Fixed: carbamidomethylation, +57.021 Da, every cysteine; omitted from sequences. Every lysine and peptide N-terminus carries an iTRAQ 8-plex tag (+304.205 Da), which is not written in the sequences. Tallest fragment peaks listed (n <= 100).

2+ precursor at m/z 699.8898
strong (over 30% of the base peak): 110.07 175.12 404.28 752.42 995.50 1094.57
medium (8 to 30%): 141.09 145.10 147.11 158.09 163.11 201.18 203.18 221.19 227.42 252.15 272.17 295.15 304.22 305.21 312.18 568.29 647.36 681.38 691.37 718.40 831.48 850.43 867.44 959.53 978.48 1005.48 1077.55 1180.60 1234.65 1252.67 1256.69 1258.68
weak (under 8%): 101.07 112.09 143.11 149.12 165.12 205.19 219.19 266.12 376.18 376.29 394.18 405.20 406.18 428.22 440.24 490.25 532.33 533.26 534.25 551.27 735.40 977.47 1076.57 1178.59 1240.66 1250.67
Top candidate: VQDAIQQHR (very high, 99%)
Chemical formula: C52[13C]7H99N20[15N]O18
Calculated mass: 1397.7682 Da
Precursor error: -2.3 ppm
Explained intensity: 53%
Protein match: ATPase family AAA domain containing 3A (ATAD3A, A0A452FCC0)
Position in protein: 557-565
Species: Capra hircus
Measured neutral mass: 1397.765 Da
Assigned peaks: 752.42 -> y(6), 175.12 -> y(1), 995.50 -> y(8), 404.28 -> b(1), 110.07 -> Imm-H, 867.44 -> y(7), 647.36 -> b(3), 718.40 -> b(4), 295.15 -> y(2)-NH3, 312.18 -> y(2), 568.29 -> y(4), 978.48 -> y(8)-NH3, 158.09 -> y(1)-NH3, 691.37 -> p-NH3++, 850.43 -> y(7)-NH3, 681.38 -> y(5), 959.53 -> b(6), 831.48 -> b(5), 394.18 -> int. QQH, 532.33 -> b(2), 551.27 -> y(4)-NH3, 977.47 -> y(8)-H2O, 376.29 -> a(1), 440.24 -> y(3), 735.40 -> y(6)-NH3, 101.07 -> Imm-Q, 266.12 -> int. QH, 112.09 -> Imm-R-NH3

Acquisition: The sample under study is from Capra hircus. Sample conditions: strain: Anhui white goat; material: ovary; itraq mix: prepubertal and pubertal ovaries. For digestion, trypsin was used. Acquisition was done on Q Exactive HF.